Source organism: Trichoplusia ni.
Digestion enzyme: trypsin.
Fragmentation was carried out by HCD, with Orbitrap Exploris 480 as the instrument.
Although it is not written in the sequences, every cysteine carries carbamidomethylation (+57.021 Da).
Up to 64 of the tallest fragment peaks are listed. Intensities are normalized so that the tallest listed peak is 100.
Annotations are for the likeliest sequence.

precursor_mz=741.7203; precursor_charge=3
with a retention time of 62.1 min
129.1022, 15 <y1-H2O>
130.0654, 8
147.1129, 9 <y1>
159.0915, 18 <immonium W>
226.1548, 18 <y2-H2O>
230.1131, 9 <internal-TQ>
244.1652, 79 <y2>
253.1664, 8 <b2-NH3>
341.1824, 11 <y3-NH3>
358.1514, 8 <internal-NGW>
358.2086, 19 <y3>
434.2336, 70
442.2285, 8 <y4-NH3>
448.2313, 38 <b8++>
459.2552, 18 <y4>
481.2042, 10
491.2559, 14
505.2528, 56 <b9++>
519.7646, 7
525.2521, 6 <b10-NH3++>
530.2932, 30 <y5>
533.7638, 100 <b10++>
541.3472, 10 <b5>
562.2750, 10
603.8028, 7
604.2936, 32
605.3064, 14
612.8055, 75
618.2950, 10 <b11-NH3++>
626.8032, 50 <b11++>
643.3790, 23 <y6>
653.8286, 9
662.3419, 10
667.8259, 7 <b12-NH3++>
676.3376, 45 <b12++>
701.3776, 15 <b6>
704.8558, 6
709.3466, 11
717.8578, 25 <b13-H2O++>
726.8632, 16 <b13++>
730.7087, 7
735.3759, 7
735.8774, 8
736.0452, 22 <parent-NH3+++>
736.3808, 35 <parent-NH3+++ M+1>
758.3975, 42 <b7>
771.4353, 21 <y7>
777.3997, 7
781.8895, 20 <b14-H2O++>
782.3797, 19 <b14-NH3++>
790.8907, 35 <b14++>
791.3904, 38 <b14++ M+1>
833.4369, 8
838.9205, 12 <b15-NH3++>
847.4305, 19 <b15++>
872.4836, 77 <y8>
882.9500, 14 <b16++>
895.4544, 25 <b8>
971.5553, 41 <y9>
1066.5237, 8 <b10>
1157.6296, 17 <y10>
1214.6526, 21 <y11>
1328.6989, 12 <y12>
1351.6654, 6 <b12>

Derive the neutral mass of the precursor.
Using (m/z − 1.00728) × 3, the mass is 2222.139 Da.

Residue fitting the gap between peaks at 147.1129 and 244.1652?
Spacing 97.0523 -> proline (P), residue mass 97.0528.

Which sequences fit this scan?
LRGTLCGHNGWVTQIATNPK
Probability correct: 99%

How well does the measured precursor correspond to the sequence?
Expected m/z 741.7199; deviation +0.5 ppm.